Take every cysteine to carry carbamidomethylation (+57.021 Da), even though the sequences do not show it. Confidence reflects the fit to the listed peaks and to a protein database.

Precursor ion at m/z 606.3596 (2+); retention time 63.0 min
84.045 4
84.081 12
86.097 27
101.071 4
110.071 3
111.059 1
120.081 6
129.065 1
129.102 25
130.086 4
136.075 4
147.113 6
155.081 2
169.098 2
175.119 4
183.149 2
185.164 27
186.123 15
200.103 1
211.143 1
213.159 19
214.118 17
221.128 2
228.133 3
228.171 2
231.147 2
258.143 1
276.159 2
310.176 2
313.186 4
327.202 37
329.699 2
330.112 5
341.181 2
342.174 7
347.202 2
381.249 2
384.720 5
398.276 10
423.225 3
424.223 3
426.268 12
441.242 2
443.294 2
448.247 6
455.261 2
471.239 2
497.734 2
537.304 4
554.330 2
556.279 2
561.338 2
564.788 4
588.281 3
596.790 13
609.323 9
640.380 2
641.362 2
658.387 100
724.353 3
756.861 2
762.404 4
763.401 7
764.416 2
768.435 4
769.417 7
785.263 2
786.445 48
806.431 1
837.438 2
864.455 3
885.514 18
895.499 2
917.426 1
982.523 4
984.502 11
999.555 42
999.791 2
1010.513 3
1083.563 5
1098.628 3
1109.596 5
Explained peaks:
658.387	y6
786.445	y7
999.555	y9
327.202	b3
185.164	a2
86.097	imm L/I
213.159	b2
885.514	y8
214.118	internal-VN
186.123	internal-VN-CO
426.268	b4
398.276	a4
769.417	y7-NH3
342.174	internal-NVQ
448.247	y4
384.720	y7-H2O++
84.045	imm Q-NH3
175.119	y1
101.071	imm Q
537.304	b5-NH3
768.435	y7-H2O
313.186	internal-VNV
982.523	y9-NH3
1098.628	y10
228.133	internal-VQ
641.362	y6-NH3
561.338	y5
347.202	y3
554.330	b5
183.149	internal-PI-CO
329.699	y6++
310.176	b3-NH3
441.242	internal-VNVQ
640.380	y6-H2O
211.143	internal-PI
Rank 1: IVNVQPITATR (confidence 80%) / IVNVQPLTATR (confidence 20%)
Mass alone cannot separate the I and L versions.
Measured neutral mass: 1210.705 Da

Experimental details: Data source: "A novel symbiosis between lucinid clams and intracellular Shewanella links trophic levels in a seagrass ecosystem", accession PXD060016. Sample conditions: organism: Loripes orbiculatus with symbionts (Candidatus Thiodiazotropha taylori, Shewanella sp.); material: gill tissue; setting: intertidal seagrass sediment. Cleavage enzyme: trypsin. Recorded with HCD fragmentation (instrument: Q Exactive HF).